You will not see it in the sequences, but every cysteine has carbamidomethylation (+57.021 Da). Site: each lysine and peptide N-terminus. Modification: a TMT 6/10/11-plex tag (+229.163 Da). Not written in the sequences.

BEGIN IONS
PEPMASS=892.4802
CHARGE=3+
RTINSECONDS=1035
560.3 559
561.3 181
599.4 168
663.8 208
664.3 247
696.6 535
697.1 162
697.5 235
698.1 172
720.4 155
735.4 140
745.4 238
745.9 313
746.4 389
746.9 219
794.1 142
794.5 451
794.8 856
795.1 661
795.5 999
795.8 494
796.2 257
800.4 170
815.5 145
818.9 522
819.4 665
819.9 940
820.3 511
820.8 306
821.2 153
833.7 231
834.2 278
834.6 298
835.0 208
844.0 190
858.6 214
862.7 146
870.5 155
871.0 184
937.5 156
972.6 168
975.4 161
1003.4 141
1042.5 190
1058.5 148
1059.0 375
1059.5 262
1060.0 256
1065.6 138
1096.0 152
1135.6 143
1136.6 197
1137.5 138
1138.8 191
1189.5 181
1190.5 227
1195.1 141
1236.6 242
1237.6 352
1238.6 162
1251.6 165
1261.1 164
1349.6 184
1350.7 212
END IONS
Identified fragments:
560.3	b4
1059.0	y18++
1236.6	y10
858.6	y7
663.8	b11++
1042.5	b9
1349.6	y11
1189.5	b10
561.3	b4 iso1
972.6	y8
720.4	b12++
1135.6	y9
ID: GSADPLNSAFHLTYNMVLNLLR
Assignment confidence: good
PTMs: only the fixed ones | Formula: C117[13C]4H192N31[15N]O34S | Calculated monoisotopic mass: 2674.4104 Da | Precursor mass error: +3.1 ppm | Order taken from the database: G1-D4, P5-A9, M16-R22

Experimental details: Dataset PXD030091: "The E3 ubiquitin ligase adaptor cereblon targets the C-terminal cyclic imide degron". Species in the dataset: Homo sapiens and Bos taurus. The study maps C-terminal cyclic imide post-translational modifications in proteins and tests whether the E3 ligase adaptor cereblon recognises them as degrons. Proteomes of tissues (red blood cells, bovine lens) and human cell lines were profiled by TMT-labelled quantitative proteomics to see how cereblon regulates these modifications globally. Sample conditions: strain: HEK293T; material: cells. Proteins were proteolysed with trypsin. Instrument: Orbitrap Fusion Lumos (fragmentation by CID). MS2 resolution: low (0.5 m/z tolerance).